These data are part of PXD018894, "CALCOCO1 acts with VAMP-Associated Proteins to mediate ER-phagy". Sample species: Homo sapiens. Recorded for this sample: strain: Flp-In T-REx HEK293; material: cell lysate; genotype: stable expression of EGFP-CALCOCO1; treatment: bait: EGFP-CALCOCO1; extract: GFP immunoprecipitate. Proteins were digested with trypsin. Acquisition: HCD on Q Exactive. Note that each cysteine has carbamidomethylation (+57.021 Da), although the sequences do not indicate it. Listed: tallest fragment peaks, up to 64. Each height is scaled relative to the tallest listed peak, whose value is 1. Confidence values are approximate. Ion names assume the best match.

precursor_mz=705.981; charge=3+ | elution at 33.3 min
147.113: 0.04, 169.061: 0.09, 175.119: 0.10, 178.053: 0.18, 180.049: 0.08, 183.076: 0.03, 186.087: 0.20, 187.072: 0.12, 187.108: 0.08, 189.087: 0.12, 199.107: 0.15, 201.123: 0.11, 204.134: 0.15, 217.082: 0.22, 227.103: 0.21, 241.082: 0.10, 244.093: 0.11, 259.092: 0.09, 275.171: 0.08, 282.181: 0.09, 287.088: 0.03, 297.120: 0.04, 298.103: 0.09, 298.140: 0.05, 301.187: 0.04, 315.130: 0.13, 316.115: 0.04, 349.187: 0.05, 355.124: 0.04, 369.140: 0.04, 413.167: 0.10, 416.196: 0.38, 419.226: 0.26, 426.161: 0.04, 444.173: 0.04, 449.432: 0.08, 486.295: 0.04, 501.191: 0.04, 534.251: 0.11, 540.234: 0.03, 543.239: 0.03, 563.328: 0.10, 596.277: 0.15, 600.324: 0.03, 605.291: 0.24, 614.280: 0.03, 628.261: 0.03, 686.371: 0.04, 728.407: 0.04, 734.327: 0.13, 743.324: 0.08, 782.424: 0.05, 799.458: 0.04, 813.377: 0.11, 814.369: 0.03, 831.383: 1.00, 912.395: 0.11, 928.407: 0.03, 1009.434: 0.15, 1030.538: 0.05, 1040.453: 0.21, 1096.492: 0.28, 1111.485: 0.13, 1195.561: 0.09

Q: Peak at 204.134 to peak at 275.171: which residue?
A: A residue mass of 71.037, that of alanine (A), matches the observed gap of 71.037.

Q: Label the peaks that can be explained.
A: [(147.11, "y1"), (204.13, "y2"), (275.17, "y3"), (419.23, "y5"), (534.25, "y6"), (605.29, "y7"), (734.33, "y8"), (831.38, "y9"), (416.20, "y9++"), (186.09, "b2"), (315.13, "b3"), (501.19, "b5"), (614.28, "b6"), (743.32, "b7"), (814.37, "b8"), (928.41, "b10"), (187.11, "y2-NH3"), (813.38, "y9-H2O"), (169.06, "b2-NH3"), (297.12, "b3-H2O"), (298.10, "b3-NH3"), (369.14, "b4-NH3"), (596.28, "b6-H2O"), (187.07, "internal-AD"), (199.11, "internal-PE-CO"), (227.10, "internal-PE"), (241.08, "internal-EE-H2O"), (244.09, "internal-GGE"), (259.09, "internal-EE"), (298.14, "internal-PEA"), (316.12, "internal-EAD"), (413.17, "internal-PEAN(deam)"), (444.17, "internal-QEAD")]

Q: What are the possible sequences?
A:
1) GQEADLEAGGEEVPEAN(deam)GSAGK (prob. 99%)

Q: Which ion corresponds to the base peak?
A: Identity of m/z 831.383: y9 - the last 9 residues (PEANGSAGK), charge 1+.

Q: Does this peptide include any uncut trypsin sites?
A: Zero missed sites.

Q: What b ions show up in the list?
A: b2, b3, b5, b6, b7, b8 and b10.